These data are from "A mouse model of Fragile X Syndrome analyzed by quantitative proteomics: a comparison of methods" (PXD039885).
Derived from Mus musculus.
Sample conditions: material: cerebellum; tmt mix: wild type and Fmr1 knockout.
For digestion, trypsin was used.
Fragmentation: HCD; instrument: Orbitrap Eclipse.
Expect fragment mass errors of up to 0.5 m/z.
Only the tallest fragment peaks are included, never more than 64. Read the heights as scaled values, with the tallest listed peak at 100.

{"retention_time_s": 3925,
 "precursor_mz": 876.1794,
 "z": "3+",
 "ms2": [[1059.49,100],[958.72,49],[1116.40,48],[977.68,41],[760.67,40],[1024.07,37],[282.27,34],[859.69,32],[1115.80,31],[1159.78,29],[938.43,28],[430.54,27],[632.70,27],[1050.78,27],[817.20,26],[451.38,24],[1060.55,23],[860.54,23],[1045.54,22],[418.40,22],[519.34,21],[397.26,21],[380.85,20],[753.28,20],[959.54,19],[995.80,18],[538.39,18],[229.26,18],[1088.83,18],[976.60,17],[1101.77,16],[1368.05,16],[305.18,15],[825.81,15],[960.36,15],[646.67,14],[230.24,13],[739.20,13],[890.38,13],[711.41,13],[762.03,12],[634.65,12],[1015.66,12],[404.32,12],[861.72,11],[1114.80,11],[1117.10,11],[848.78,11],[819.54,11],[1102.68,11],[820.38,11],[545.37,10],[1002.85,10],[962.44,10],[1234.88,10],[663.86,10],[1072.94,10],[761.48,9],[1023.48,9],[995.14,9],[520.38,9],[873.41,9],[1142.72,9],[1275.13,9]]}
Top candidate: [TMTpro]-LTIQVVPIQAHQIENGALPALP
Match confidence: 0.99
Chemical formula: C114[13C]7H201N29[15N]2O33
Calculated mass: 2625.5179 Da
Explained intensity: 51%
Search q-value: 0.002
Protein match: Isoform 2 of Glial fibrillary acidic protein (Gfap, P03995-2)
Protein's organism: Mus musculus
Neutral mass: 2625.516 Da
Annotated peaks:
ion	m/z
y2	229.26
y3-H2O	282.27
y4	397.26
b1	418.40
b2	519.34
b2 iso1	520.38
b3	632.70
b11 2+	753.28
b4	760.67
b4 iso1	761.48
b12 2+	817.20
b5	859.69
b5 iso1	860.54
b14 2+	938.43
b6	958.72
b6 iso1	959.54
y10-H2O	976.60
y10-NH3	977.68
b15 2+	995.14
b16 2+	1024.07
b17 2+	1059.49
b18 2+	1115.80
b10	1368.05